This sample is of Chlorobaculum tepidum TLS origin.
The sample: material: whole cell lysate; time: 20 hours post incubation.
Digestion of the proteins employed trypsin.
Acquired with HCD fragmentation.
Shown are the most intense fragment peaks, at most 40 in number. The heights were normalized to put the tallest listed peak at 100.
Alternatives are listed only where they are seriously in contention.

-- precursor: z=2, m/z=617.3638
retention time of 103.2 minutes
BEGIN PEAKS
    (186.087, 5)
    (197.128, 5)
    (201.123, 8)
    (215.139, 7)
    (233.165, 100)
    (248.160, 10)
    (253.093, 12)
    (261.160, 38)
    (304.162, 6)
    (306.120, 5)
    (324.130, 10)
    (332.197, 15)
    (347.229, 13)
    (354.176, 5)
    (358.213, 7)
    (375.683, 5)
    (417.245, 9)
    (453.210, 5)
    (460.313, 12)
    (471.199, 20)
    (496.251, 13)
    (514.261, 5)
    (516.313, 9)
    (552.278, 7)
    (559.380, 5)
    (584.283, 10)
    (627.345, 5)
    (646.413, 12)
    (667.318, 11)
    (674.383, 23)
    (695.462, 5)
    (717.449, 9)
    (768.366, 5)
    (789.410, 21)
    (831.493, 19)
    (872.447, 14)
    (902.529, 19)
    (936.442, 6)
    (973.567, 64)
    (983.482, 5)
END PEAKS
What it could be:
- FIAANASVIVTK, 0.99
Formula: C57H96N14O16
Error: +0.1 ppm
From protein: Diaminopimelate decarboxylase (lysA, Q8KCP2)
Measured neutral mass: 1232.713 Da
Peak labels: int. AN 186.087, int. VT 201.123, a2 233.165, y2 248.160, b2 261.160, b3 332.197, y3 347.229, y4 460.313, y5 559.380, y6 646.413, y7 717.449, y8 831.493, y9 902.529, y10 973.567